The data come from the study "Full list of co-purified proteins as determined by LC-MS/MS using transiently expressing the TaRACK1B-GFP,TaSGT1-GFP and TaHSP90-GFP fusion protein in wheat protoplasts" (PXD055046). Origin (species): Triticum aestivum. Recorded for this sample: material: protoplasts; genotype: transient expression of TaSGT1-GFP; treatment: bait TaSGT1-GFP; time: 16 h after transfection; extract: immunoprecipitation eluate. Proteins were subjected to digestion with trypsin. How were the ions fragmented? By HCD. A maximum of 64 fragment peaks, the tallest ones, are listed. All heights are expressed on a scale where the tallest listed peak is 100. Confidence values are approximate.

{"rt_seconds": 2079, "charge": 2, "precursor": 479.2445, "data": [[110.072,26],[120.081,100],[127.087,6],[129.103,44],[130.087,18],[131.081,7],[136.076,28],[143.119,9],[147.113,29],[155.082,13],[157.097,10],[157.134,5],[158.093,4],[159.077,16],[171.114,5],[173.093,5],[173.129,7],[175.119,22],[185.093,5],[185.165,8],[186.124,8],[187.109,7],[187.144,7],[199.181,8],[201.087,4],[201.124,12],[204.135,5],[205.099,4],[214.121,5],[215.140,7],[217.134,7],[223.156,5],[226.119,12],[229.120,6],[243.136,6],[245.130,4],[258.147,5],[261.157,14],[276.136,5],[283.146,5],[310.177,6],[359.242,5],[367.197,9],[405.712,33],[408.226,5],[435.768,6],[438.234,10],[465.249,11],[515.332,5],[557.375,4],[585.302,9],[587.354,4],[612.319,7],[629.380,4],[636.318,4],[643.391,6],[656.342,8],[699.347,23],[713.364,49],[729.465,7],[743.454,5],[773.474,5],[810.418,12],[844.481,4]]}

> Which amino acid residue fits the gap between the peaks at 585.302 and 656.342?
The separation is 71.040, consistent with alanine (A) at residue mass 71.037.

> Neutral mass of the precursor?
In daltons, 956.474, from (m/z − 1.00728) × 2.

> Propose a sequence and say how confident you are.
1) FPGAFAGYK	very strong

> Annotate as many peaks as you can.
immonium F 120.081, internal PG-CO 127.087, y1-H2O 129.103, y1-NH3 130.087, immonium Y 136.076, y1 147.113, internal PG 155.082, a2 217.134, internal PGA 226.119, b2 245.130, internal GAF 276.136, y2 310.177, y3 367.197, y8++ 405.712, y4 438.234, y5 585.302, y6 656.342, y7 713.364, y8 810.418

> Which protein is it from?
Dihydrodipicolinate reductase N-terminal domain-containing protein (CFC21_005785, A0A9R1DAE2), residues 209 to 217; the same sequence is also encoded elsewhere (other genes: 3).